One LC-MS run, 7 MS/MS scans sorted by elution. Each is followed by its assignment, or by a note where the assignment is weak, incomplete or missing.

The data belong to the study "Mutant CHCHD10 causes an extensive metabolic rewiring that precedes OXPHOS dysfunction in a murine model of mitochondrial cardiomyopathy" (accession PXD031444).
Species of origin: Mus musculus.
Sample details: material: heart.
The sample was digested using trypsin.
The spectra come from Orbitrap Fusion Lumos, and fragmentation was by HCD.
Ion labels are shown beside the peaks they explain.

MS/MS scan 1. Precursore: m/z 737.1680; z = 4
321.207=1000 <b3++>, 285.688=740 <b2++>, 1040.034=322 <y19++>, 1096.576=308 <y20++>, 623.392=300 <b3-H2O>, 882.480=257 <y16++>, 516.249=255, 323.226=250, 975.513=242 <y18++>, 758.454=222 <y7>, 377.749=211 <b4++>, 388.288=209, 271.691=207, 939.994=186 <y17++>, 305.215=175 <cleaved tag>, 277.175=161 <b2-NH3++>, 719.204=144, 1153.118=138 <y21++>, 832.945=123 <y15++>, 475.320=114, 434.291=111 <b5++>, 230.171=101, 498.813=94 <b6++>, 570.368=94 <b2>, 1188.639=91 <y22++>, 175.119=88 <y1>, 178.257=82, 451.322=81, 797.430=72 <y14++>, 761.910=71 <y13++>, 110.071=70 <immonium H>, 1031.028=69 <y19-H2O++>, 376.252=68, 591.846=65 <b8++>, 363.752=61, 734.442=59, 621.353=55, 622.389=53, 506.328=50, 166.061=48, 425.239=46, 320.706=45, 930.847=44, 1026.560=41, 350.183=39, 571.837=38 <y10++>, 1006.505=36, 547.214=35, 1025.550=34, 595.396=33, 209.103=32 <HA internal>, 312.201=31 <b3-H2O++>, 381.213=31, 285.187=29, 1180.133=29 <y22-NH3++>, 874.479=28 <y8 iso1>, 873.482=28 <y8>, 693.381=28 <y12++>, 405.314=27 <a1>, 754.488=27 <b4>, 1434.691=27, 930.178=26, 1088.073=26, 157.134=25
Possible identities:
1) K[TMTpro]HALLEADVAAHQDRIDGITIQAR, very likely
Chemical formula: C121[13C]7H214N38[15N]2O39
Mass error: +8.9 ppm
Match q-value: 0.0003
Precursor neutral mass: 2944.643 Da
Residues whose order the peaks leave open: K1-H2, Q13-D14, R15-I16, G18-A23

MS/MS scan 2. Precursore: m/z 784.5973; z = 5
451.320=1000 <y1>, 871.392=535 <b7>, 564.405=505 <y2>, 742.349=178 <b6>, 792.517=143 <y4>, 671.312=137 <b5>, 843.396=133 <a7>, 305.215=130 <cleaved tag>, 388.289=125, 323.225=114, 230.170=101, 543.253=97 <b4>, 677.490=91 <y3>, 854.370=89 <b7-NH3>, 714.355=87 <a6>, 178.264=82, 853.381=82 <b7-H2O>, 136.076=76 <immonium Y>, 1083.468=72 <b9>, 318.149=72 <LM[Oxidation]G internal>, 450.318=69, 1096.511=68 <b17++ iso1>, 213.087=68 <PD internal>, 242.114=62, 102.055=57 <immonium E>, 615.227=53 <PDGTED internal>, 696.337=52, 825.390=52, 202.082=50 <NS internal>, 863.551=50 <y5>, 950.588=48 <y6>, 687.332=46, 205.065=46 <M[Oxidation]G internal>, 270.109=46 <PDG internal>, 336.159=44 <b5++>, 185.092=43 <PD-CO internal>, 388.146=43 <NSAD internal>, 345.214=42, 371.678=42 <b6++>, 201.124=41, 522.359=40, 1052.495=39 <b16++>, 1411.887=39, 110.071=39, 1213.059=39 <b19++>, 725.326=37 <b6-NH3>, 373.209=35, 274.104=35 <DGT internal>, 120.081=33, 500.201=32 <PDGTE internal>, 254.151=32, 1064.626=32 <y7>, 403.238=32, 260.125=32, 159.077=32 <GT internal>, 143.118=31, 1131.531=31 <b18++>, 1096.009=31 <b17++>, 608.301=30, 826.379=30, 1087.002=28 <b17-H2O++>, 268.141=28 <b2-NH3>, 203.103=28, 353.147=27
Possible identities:
1) QREEQAEPDGTEDADK[TMTpro]SAYLM[Oxidation]GLNSADLLK[TMTpro], near certain
Chemical formula: C153[13C]14H270N40[15N]4O61S
Mass error: +1.3 ppm
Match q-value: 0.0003
Precursor neutral mass: 3917.950 Da
Residues whose order the peaks leave open: Q1-E4, P8-D9, G10-K16, L20-L23

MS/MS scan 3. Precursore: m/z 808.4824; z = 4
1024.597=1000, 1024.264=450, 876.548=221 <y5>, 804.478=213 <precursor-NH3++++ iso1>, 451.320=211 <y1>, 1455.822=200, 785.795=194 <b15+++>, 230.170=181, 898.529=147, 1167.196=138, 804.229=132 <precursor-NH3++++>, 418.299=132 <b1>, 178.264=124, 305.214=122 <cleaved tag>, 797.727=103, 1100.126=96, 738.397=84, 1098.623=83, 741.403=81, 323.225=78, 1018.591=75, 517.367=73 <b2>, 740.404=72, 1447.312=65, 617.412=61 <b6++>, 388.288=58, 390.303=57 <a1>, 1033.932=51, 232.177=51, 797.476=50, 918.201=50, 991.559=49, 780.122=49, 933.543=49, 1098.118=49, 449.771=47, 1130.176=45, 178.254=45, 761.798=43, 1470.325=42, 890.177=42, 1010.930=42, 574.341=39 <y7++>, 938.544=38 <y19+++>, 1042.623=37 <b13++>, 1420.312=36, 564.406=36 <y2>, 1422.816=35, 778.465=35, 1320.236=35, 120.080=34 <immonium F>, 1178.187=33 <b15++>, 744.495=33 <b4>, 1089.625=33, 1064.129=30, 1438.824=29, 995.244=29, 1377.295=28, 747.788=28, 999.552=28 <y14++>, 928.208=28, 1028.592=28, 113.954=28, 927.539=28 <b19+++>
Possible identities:
1) [TMTpro]-LVINGK[TMTpro]PITIFQERDPTNIK[TMTpro] and a sodium ion in place of a proton (+21.982 Da), position not fixed by the fragments, toss-up
Precursor neutral mass: 3229.900 Da

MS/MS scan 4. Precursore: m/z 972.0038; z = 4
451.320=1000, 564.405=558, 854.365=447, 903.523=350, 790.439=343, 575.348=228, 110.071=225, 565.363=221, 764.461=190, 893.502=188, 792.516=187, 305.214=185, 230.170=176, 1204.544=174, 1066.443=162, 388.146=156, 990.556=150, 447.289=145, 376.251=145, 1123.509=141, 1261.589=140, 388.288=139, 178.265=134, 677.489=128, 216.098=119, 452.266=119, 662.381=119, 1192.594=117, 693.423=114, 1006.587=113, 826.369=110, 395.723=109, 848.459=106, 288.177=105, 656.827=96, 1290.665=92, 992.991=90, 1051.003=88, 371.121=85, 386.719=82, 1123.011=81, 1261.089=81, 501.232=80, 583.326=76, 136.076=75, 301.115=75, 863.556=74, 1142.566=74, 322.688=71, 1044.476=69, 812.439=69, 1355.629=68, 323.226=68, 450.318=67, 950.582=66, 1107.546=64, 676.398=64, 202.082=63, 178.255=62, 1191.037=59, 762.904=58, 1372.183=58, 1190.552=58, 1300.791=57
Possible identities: unassigned
Precursor neutral mass: 3883.986 Da

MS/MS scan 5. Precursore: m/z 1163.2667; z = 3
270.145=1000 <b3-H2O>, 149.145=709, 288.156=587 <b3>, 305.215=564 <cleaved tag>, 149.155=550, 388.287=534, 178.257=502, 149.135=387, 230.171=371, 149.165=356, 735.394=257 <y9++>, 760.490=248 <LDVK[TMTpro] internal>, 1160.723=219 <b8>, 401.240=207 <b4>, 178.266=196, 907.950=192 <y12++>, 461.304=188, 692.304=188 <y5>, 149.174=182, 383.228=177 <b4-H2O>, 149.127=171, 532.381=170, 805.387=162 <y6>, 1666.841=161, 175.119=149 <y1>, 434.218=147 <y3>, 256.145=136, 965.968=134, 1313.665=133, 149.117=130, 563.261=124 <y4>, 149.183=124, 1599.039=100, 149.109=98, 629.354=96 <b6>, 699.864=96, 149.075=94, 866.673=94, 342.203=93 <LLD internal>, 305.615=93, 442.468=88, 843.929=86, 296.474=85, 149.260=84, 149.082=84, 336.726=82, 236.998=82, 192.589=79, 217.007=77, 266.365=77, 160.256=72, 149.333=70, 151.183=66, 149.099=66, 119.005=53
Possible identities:
1) SSILLDVK[TMTpro]PWDDETDMTK[TMTpro]LEEC[Carbamidomethyl]VR, very likely
Chemical formula: C139[13C]14H249N33[15N]4O50S2
Mass error: -2.5 ppm
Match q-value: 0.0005
Precursor neutral mass: 3486.778 Da
Residues whose order the peaks leave open: S1-I3, L5-D6, V7-K8, P9-D12, E13-D15, M16-K18, C22-V23

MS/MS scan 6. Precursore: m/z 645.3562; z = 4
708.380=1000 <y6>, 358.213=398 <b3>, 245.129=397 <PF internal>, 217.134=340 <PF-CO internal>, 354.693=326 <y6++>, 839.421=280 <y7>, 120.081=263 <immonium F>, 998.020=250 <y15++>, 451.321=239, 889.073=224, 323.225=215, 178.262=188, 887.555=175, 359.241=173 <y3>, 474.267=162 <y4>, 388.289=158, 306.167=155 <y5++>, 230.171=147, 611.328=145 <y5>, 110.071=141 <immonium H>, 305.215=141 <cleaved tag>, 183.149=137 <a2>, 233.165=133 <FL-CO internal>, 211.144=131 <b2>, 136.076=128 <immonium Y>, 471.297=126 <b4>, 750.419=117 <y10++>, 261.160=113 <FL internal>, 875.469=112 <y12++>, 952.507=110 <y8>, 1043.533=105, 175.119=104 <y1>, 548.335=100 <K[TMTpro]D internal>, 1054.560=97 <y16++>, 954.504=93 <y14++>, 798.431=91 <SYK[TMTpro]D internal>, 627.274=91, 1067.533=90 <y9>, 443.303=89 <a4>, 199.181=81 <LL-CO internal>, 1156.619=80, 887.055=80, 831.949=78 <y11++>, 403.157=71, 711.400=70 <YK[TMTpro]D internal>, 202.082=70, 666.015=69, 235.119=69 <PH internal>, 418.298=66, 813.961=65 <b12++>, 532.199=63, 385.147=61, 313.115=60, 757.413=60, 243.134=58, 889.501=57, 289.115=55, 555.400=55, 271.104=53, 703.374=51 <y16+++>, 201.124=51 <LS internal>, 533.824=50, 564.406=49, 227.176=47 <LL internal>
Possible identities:
1) IPFLLSGTSYK[TMTpro]DLMPHDLAR, near certain
Chemical formula: C112[13C]7H189N27[15N]2O32S
Mass error: +0.3 ppm
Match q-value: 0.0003
Precursor neutral mass: 2577.396 Da
Residues whose order the peaks leave open: I1-P2, G7-T8, L18-A19

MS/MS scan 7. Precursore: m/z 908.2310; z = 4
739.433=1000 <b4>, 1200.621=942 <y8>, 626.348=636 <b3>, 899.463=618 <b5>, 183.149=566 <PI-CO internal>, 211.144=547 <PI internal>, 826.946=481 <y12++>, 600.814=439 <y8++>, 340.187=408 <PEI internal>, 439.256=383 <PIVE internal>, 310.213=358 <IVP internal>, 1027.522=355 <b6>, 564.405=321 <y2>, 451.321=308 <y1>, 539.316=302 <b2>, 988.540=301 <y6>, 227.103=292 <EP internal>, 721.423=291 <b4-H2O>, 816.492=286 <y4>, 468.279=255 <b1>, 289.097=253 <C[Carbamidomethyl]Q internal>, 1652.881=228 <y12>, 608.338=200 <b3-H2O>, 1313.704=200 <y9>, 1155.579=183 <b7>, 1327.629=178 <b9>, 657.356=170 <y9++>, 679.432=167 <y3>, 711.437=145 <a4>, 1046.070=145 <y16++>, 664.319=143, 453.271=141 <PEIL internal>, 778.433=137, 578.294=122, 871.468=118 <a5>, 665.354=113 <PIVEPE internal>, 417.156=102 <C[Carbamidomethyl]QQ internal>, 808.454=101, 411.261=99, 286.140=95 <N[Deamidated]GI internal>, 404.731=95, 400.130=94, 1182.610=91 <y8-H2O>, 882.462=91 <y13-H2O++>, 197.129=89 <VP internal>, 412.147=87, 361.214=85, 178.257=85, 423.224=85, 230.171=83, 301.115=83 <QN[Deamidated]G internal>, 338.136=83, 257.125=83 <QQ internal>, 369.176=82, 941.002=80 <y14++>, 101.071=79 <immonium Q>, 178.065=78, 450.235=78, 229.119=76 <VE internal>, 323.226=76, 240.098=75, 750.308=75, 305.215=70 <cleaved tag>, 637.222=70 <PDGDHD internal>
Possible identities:
1) [TMTpro]-YASIC[Carbamidomethyl]QQN[Deamidated]GIVPIVEPEILPDGDHDLK[TMTpro], very likely
Chemical formula: C149[13C]14H259N35[15N]4O51S
Mass error: +0.1 ppm
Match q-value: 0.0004
Precursor neutral mass: 3628.895 Da
Residues whose order the peaks leave open: N8-G9, I10-V11, P12-I13, V14-E15, P16-I18, P20-D21, G22-D23